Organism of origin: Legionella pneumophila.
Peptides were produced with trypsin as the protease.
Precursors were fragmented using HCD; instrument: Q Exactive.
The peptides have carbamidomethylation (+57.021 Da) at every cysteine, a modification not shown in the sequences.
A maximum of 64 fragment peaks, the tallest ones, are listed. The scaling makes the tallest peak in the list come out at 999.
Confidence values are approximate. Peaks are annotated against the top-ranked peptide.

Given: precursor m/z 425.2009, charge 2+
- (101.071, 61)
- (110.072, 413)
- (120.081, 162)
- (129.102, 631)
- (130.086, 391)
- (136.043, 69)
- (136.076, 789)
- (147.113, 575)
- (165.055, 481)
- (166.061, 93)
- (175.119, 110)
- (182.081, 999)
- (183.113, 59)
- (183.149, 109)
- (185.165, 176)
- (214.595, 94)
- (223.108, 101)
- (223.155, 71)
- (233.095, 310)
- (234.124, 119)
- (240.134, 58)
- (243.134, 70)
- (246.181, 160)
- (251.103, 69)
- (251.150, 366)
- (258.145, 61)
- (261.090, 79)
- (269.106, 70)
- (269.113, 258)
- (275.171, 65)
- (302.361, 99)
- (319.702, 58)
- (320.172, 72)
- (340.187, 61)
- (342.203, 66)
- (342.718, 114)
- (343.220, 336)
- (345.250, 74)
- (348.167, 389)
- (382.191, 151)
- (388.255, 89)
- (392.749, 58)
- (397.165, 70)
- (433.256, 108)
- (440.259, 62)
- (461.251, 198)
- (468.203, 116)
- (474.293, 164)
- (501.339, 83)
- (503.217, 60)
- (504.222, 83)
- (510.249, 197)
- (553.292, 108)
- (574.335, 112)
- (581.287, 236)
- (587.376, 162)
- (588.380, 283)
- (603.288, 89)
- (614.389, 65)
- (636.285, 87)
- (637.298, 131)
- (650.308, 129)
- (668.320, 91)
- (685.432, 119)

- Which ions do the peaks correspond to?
  182.081 y1; 269.113 y2; 251.150 b2; 382.191 b3; 510.249 b5; 581.287 b6; 668.320 b7; 251.103 y2-18; 650.308 b7-18; 223.155 a2; 553.292 a6; 397.165 internal-HMGA; 110.072 imm(H); 136.076 imm(Y)

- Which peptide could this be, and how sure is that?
  IHMGAASY [98%]

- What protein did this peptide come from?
  Two component histidine kinase, GGDEF domain protein/EAL domain protein (csrD, A0A378K697), residues 356 to 363.

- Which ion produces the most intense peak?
  mz=182.081; ion=y1; description=the last residue (Y), charge 1+